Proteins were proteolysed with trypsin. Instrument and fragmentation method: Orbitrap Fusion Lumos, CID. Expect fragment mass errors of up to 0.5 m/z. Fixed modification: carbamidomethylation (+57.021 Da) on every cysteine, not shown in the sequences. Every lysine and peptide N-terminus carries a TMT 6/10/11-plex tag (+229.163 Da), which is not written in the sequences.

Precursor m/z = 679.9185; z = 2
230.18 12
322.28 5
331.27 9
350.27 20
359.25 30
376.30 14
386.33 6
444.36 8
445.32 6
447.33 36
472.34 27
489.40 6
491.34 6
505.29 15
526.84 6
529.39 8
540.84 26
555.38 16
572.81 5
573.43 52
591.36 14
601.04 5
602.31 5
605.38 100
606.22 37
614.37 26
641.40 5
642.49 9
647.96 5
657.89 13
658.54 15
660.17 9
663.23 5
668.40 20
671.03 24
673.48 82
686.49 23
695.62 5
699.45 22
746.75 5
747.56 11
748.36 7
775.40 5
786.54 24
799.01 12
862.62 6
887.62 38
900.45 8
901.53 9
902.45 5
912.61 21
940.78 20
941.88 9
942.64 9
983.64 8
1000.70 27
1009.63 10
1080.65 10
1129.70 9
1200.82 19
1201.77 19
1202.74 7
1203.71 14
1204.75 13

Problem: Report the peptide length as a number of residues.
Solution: It contains 8 residues.

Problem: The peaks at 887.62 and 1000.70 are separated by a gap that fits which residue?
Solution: The difference is 113.08, which corresponds to leucine or isoleucine (L/I), residue mass 113.08.

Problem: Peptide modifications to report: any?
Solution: No, nothing to report.

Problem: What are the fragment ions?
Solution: a1 = 331.27, b1 = 359.25, y1 = 376.30, a2 = 444.36, y2 = 447.33, b2 = 472.34, b3-H2O = 555.38, b3 = 573.43, a4 = 658.54, b4-H2O = 668.40, precursor-H2O 2+ = 671.03, y4 = 673.48, b4 = 686.49, y5 = 786.54, y6 = 887.62, b6 = 912.61, y7 = 1000.70

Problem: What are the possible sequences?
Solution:
1) EITLPEAK	very high, 99%

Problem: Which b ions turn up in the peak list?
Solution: b1, b2, b3, b4 and b6.

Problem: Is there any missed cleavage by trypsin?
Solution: Missed cleavages: none.

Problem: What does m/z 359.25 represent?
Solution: The ion at m/z 359.25 is b1, corresponding to the first residue (E), charge 1+.

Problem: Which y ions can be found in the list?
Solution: y1, y2, y4, y5, y6 and y7.